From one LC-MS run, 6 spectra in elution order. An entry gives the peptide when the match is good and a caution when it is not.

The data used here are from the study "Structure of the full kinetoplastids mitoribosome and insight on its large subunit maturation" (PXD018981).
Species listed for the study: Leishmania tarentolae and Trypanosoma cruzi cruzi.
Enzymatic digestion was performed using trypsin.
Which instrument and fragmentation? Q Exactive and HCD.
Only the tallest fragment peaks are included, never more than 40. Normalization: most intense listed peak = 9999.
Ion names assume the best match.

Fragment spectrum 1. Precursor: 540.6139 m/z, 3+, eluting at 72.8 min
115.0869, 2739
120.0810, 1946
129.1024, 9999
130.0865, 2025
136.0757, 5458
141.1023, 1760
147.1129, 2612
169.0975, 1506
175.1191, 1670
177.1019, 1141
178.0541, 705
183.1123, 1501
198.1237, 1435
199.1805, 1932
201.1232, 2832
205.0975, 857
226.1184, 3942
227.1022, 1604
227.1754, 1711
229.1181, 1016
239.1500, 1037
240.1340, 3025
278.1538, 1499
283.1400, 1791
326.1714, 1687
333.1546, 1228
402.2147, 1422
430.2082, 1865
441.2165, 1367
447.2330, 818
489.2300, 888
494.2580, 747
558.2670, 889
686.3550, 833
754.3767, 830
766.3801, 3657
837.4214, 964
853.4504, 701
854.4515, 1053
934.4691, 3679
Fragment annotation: {"y1-H2O": 129.10, "imm. Y": 136.08, "b2": 226.12, "y8": 934.47, "y6": 766.38, "int EV-CO": 201.12, "y1": 147.11, "y1-NH3": 130.09, "imm. F": 120.08, "b4": 430.21, "b3": 283.14, "int PA-CO": 141.10, "int PEV": 326.17, "int PE": 227.10, "int PA": 169.10, "y2": 278.15, "a2": 198.12, "a4": 402.21, "y3": 441.22, "int QGF": 333.15, "int GF-CO": 177.10, "b8": 854.45, "int EV": 229.12, "y7": 837.42, "b5": 558.27, "int GF": 205.10, "b6": 686.36, "int PAPEV": 494.26}
Best hit: PQGFQKPAPEVYMK
Probability correct: 0.99
Alternative assignments: none close
Chemical formula: C75H114N18O20S
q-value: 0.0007
Protein's organism: Leishmania tarentolae
Residues whose order the peaks leave open: P1-Q2, P9-V11

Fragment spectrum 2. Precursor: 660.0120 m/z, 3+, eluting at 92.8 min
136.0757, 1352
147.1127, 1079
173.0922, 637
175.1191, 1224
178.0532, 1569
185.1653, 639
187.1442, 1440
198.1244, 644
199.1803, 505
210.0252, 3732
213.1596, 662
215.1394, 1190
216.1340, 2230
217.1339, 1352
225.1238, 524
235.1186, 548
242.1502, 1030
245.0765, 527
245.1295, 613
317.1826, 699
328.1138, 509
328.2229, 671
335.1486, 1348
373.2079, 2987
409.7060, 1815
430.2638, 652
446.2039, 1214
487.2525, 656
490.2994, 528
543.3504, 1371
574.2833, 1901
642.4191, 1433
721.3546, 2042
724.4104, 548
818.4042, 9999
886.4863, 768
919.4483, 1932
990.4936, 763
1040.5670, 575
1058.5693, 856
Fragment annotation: {"y7": 818.40, "y3": 373.21, "b2": 216.13, "y6": 721.35, "y8": 919.45, "y5": 574.28, "y7^2": 409.71, "int TL-CO": 187.14, "b6": 642.42, "b5": 543.35, "int PF-CO": 217.13, "int PFSN": 446.20, "int TL": 215.14, "y1": 147.11, "b10": 1058.57, "b8": 886.49, "y9": 990.49, "b3": 317.18, "int TLL": 328.22, "int LV": 213.16, "y4": 487.25, "b4": 430.26, "b2-H2O": 198.12, "int LV-CO": 185.17, "int TA": 173.09, "int PF": 245.13, "b10-H2O": 1040.57, "int ED": 245.08}
Best hit: SKTLLVEDTATPFSNPEK selected as M+1
Probability correct: 0.99
Alternative assignments: none close
Chemical formula: C87H141N21O31
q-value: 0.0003
Protein's organism: Leishmania tarentolae
Residues whose order the peaks leave open: S1-K2, E7-D8, P16-E17

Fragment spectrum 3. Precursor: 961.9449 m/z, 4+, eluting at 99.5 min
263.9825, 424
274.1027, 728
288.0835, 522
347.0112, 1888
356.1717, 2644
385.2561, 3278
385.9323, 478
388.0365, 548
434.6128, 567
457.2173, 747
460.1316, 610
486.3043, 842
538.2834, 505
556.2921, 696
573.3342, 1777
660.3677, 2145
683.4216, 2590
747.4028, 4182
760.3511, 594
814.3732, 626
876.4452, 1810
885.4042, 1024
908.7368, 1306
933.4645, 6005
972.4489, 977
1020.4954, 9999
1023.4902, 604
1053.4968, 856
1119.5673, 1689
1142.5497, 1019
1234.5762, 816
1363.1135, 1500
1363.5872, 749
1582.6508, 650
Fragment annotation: {"y10": 1020.50, "y9": 933.46, "y7": 747.40, "y3": 385.26, "b3": 356.17, "y6": 660.37, "y8": 876.45, "y5": 573.33, "y11": 1119.57, "b26^3": 908.74, "b8": 885.40, "b11": 1142.55, "b9": 972.45, "y4": 486.30, "b4": 457.22, "int SGE": 274.10, "b5": 556.29, "b7": 814.37, "b19-NH3^2": 1023.49, "int DGD": 288.08, "b5-H2O": 538.28}
Best hit: FAHTVEEASVAPHLRGWSSSDGDDGDVSGESSSTPLR selected as M+2
Probability correct: 0.99
Alternative assignments: none close
Chemical formula: C161H244N48O62
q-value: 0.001
Protein's organism: Leishmania tarentolae
Residues whose order the peaks leave open: F1-H3, V10-A11, P12-D26, P35-R37

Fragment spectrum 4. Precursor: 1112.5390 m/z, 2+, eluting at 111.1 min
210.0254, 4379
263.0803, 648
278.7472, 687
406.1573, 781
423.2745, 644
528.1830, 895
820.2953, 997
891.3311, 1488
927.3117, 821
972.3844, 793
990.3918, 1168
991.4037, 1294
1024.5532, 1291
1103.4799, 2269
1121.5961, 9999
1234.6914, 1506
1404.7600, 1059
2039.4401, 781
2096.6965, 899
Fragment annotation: {"y11": 1121.60, "b10": 1103.48, "y12": 1234.69, "b8": 891.33, "b9 iso1": 991.40, "y10": 1024.55, "b9": 990.39, "y14": 1404.76, "b7": 820.30, "b5": 528.18, "b9-H2O": 972.38}
Best hit: GSN[+0.9840]HMEYAVLPPPPGLEATSR
Probability correct: 0.80
Alternative assignments: none close

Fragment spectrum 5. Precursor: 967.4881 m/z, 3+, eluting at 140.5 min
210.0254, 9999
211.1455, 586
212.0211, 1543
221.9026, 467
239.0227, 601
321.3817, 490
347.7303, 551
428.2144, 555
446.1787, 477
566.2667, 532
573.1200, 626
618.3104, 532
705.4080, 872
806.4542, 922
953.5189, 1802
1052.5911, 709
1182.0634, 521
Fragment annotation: {"y9": 953.52, "y8": 806.45, "y7": 705.41, "y10": 1052.59, "int QEVA": 428.21, "b7": 618.31}
Best hit: TTTGSVAPTQEVAQQAM[+15.9949]EVFTGAAAFLR selected as M+2
Probability correct: 0.60
Alternative assignments: none close

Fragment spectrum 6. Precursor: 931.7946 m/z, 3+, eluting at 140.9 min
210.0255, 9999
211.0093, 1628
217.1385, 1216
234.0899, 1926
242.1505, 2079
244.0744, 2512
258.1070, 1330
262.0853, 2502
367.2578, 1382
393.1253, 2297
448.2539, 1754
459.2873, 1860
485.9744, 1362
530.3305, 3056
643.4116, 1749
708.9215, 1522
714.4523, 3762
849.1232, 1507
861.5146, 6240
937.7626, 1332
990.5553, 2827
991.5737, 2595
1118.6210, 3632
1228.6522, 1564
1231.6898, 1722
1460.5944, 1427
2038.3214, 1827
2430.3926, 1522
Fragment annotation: {"y8": 861.51, "y7": 714.45, "y10": 1118.62, "y5": 530.33, "y9": 990.56, "b2-H2O": 244.07, "b2": 262.09, "b3": 393.13, "int LQ": 242.15, "a2": 234.09, "y4": 459.29, "y6": 643.41, "y11": 1231.69, "int QE": 258.11}
Best hit: C[+57.0215]TMVDGVHMLQASMLQEFALAQLAK selected as M+1
Probability correct: 0.90
Alternative assignments: none close
Chemical formula: C120H198N32O36S4
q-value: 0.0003
Protein's organism: Leishmania tarentolae
Residues whose order the peaks leave open: C1-T2, V4-M14, Q22-K25